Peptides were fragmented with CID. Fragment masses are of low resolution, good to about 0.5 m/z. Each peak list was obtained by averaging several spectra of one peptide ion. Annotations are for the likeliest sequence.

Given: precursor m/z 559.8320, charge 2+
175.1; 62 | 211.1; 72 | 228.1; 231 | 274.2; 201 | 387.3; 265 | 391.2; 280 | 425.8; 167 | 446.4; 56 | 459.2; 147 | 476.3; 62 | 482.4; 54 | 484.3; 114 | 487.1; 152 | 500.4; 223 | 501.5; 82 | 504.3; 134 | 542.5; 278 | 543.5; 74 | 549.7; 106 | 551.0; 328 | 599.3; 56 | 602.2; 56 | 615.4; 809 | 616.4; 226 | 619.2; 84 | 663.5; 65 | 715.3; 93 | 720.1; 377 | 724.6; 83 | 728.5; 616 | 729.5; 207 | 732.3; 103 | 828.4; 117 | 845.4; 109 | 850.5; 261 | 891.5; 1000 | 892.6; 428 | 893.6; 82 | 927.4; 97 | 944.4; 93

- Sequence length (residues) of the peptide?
  9 residues in total.

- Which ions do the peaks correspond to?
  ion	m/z
y1	175.1
y2	274.2
y3	387.3
y4	500.4
y5	615.4
y6	728.5
y7	891.5
y7^2+	446.4
b2	228.1
b3	391.2
b4	504.3
b5	619.2
b6	732.3
b7	845.4
y4-18	482.4
b2-17	211.1
b5-17	602.2
b6-17	715.3
b7-17	828.4
a4	476.3
precursor-18^2+	551.0
y4 13C	501.5
y5 13C	616.4
y6 13C	729.5
y7 13C	892.6

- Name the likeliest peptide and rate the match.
  LNYLDILVR
Estimated confidence: very high, 99%

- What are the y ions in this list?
  y1, y2, y3, y4, y5, y6 and y7.

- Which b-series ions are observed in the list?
  b2, b3, b4, b5, b6 and b7.

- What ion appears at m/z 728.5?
  The peak at m/z 728.5 is y6: the last 6 residues (LDILVR), charge 1+.

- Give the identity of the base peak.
  m/z 891.5 corresponds to y7, i.e. the last 7 residues (YLDILVR), charge 1+.